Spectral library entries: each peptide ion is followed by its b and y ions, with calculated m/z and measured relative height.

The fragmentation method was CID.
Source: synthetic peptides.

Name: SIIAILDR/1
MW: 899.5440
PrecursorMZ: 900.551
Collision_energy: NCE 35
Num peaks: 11
290.146 5 y2
314.207 46 b3
385.245 100 b4
403.230 22 y3
498.329 52 b5
516.314 24 y4
587.351 23 y5
611.413 3 b6
700.435 3 y6
726.440 13 b7
813.519 6 y7

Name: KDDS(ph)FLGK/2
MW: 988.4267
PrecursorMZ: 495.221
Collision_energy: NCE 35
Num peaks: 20
147.113 6 y1
204.134 1 y2
244.129 18 b2
263.581 3 b4++
316.146 3 y5++
317.218 8 y3
337.115 3 b5++
359.156 6 b3
373.660 18 y6++
393.657 4 b6++
422.168 9 b7++
431.173 21 y7++
464.287 100 y4
526.154 4 b4
631.285 12 y5
673.223 3 b5
746.312 11 y6
786.307 2 b6
843.328 10 b7
861.339 5 y7

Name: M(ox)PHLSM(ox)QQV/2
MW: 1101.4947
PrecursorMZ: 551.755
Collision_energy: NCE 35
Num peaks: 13
245.095 2 b2
246.145 2 y2
374.203 4 y3
429.186 10 b7++
429.711 3 y7++
493.215 100 b8++
495.238 2 b4
521.239 3 y4
582.270 2 b5
729.306 8 b6
857.364 9 b7
858.414 5 y7
985.423 1 b8

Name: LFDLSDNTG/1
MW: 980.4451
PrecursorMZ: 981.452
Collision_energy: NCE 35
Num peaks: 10
376.187 15 b3
489.271 10 b4
493.189 11 y5
576.303 15 b5
606.273 11 y6
691.330 32 b6
721.300 13 y7
805.373 42 b7
868.368 2 y8
906.420 100 b8

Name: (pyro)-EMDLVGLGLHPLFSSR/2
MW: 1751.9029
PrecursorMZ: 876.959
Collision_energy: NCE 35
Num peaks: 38
349.183 4 y3
358.107 4 b3
471.191 22 b4
478.769 5 y8++
496.251 8 y4
507.280 4 y9++
524.268 7 b10++
563.822 3 y10++
570.259 16 b5
572.795 2 b11++
592.333 19 y11++
609.336 7 y5
627.281 29 b6
629.337 2 b12++
641.867 13 y12++
698.409 22 y13++
702.871 3 b13++
706.388 100 y6
740.365 12 b7
746.387 8 b14++
755.922 4 y14++
789.903 4 b15++
797.386 16 b8
821.443 4 y15++
843.447 53 y7
910.470 3 b9
956.531 11 y8
1013.553 56 y9
1047.529 46 b10
1126.637 8 y10
1144.582 3 b11
1183.658 43 y11
1257.666 4 b12
1282.727 5 y12
1404.734 7 b13
1491.766 2 b14
1510.838 2 y14
1578.798 2 b15

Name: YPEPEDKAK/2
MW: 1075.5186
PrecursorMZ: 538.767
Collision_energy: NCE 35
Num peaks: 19
218.150 5 y2
261.123 18 b2
344.187 2 y6++
346.245 23 y3
390.166 49 b3
408.709 12 y7++
430.195 2 b7++
457.235 100 y8++
461.272 7 y4
465.714 2 b8++
487.219 4 b4
590.314 1 y5
616.261 5 b5
687.367 65 y6
731.288 23 b6
816.410 22 y7
859.383 8 b7
913.463 9 y8
930.420 8 b8

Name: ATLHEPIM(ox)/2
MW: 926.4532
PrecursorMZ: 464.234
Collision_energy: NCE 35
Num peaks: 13
166.053 40 y1
173.092 6 b2
279.137 3 y2
376.190 12 y3
381.711 2 b7++
423.235 7 b4
428.715 1 y7++
505.233 4 y4
552.278 16 b5
642.292 4 y5
649.330 4 b6
755.376 21 y6
762.414 100 b7

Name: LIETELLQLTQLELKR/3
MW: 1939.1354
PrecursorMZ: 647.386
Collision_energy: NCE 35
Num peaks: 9
227.175 4 b2
564.840 2 y9++
586.308 1 b5
621.382 3 y10++
677.924 3 y11++
742.446 3 y12++
792.970 9 y13++
857.491 100 y14++
914.033 2 y15++

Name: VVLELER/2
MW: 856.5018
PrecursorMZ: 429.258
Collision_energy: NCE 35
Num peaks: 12
175.119 2 y1
199.144 31 b2
304.162 3 y2
312.228 5 b3
330.190 8 y5++
417.246 7 y3
441.271 2 b4
546.288 13 y4
554.355 2 b5
659.372 100 y5
683.397 2 b6
758.441 2 y6

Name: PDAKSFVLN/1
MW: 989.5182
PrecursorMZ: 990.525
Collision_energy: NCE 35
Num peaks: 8
284.124 1 b3
412.219 8 b4
499.251 2 b5
646.320 13 b6
707.409 3 y6
745.388 49 b7
778.446 39 y7
858.472 100 b8

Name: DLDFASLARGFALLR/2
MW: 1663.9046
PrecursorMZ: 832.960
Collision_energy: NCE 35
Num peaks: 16
344.145 2 b3
472.324 1 y4
508.822 1 y9++
552.338 1 y10++
587.856 2 y11++
619.393 1 y5
661.391 100 y12++
676.414 8 y6
689.362 1 b13++
718.904 6 y13++
775.446 59 y14++
989.505 3 b9
1193.595 1 b11
1264.632 3 b12
1377.716 3 b13
1490.800 6 b14

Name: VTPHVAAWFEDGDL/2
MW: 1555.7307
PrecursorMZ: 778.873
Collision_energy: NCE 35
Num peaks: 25
304.150 2 y3
419.177 6 y4
435.235 2 b4
534.303 8 b5
548.220 14 y5
569.788 4 b10++
605.341 14 b6
627.301 9 b11++
655.812 12 b12++
676.378 26 b7
678.815 53 y12++
695.288 61 y6
713.325 100 b13++
729.338 6 y13++
862.457 72 b8
881.368 25 y7
952.405 14 y8
1009.525 33 b9
1023.442 7 y9
1122.510 3 y10
1138.568 25 b10
1253.595 11 b11
1310.616 4 b12
1356.622 11 y12
1425.643 2 b13

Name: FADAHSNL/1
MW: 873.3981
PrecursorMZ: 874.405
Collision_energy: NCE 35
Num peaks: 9
334.140 2 b3
405.177 2 b4
470.236 45 y4
541.273 48 y5
542.236 100 b5
629.268 96 b6
656.300 31 y6
727.337 8 y7
743.311 67 b7